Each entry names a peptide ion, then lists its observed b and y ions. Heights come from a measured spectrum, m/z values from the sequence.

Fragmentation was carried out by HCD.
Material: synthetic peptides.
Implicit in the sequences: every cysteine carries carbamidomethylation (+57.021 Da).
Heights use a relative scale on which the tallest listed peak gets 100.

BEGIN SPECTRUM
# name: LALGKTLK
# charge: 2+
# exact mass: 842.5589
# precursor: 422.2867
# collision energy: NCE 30
147.113;13 y1
185.128;55 b2
260.197;5 y2
273.684;1 y5^2+
298.213;2 b3
330.226;35 y6^2+
361.245;15 y3
365.745;26 y7^2+
489.340;5 y4
546.361;60 y5
584.377;8 b6
659.445;100 y6
697.461;2 b7
730.482;64 y7
END SPECTRUM

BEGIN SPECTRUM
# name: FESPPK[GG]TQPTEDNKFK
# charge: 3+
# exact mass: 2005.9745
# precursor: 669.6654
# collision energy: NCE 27
147.113;9 y1
277.118;58 b2
294.181;4 y2
364.150;17 b3
451.224;1 b7^2+
461.203;1 b4
489.748;19 y8^2+
515.254;1 b8^2+
536.319;6 y4
558.256;2 b5
604.301;2 y10^2+
614.304;3 b10^2+
651.346;4 y5
725.370;3 y11^2+
773.897;41 y12^2+
780.389;7 y6
793.360;2 b13^2+
800.394;4 b6
822.423;100 y13^2+
865.939;100 y14^2+
881.436;4 y7
901.441;1 b7
930.460;8 y15^2+
930.942;5 b15^2+
978.489;42 y8
1029.500;2 b8
1106.548;1 y9
1207.595;5 y10
1546.786;5 y12
END SPECTRUM

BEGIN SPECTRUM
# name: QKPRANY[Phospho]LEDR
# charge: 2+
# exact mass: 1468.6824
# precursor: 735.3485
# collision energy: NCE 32
175.119;69 y1
290.146;54 y2
419.188;3 y3
510.315;5 b4
532.273;5 y4
607.272;100 y9^2+
671.319;6 y10^2+
889.345;4 y6
960.382;20 y7
1180.551;8 b9
1213.536;4 y9
1295.578;8 b10
END SPECTRUM

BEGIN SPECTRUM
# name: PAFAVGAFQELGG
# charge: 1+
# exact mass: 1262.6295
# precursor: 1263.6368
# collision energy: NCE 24
316.166;4 b3
375.187;1 y4
387.203;14 b4
486.271;24 b5
503.246;4 y5
543.293;13 b6
614.330;45 b7
650.314;6 y6
721.352;5 y7
761.398;43 b8
778.373;26 y8
877.441;17 y9
889.457;36 b9
948.479;9 y10
1018.499;70 b10
1095.547;7 y11
1131.583;100 b11
1188.605;27 b12
END SPECTRUM

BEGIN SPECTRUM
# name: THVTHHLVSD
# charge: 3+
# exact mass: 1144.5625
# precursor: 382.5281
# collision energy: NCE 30
134.045;61 y1
221.077;58 y2
239.114;100 b2
338.182;28 b3
354.177;28 y6^2+
357.178;100 b6^2+
413.720;26 b7^2+
522.765;21 y9^2+
570.288;39 y5
576.289;42 b5
707.347;49 y6
713.348;37 b6
END SPECTRUM

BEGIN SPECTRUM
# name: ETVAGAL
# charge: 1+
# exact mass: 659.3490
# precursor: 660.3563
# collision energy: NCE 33
132.102;30 y1
203.139;70 y2
231.098;100 b2
260.160;25 y3
330.166;88 b3
331.198;38 y4
401.203;22 b4
458.225;20 b5
END SPECTRUM

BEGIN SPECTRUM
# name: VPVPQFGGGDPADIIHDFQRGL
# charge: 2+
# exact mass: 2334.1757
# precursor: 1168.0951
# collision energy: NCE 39
197.128;46 b2
296.197;5 b3
345.224;5 y3
473.283;6 y4
521.308;3 b5
620.352;61 y5
691.365;7 y12^2+
735.378;22 y6
872.437;29 y7
985.521;24 y8
1098.605;47 y9
1213.632;6 y10
1284.670;4 y11
1381.722;100 y12
1610.792;4 y15
1667.814;9 y16
1814.882;7 y17
END SPECTRUM

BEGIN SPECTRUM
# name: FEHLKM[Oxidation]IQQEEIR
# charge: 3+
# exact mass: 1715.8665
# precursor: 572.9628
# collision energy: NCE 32
175.119;22 y1
277.118;20 b2
288.203;59 y2
328.182;1 b5^2+
337.677;2 y5^2+
401.706;11 y6^2+
414.177;40 b3
417.246;24 y3
458.241;9 b7^2+
522.271;8 b8^2+
527.261;16 b4
546.288;68 y4
586.300;2 b9^2+
595.814;19 y9^2+
650.821;3 b10^2+
652.356;24 y10^2+
655.356;11 b5
674.347;100 y5
715.343;2 b11^2+
720.885;35 y11^2+
802.405;45 y6
915.489;17 y7
1043.534;2 b8
1062.525;6 y8
1190.620;5 y9
END SPECTRUM

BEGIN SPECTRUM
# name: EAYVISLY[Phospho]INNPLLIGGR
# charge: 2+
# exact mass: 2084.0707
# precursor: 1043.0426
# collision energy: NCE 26
175.119;11 y1
201.087;7 b2
289.162;100 y3
364.150;68 b3
402.246;45 y4
463.219;52 b4
515.330;20 y5
576.303;25 b5
725.467;47 y7
839.510;8 y8
953.553;30 y9
1066.637;34 y10
1246.576;21 b10
1309.666;58 y11
1422.750;27 y12
1509.782;91 y13
1622.867;24 y14
END SPECTRUM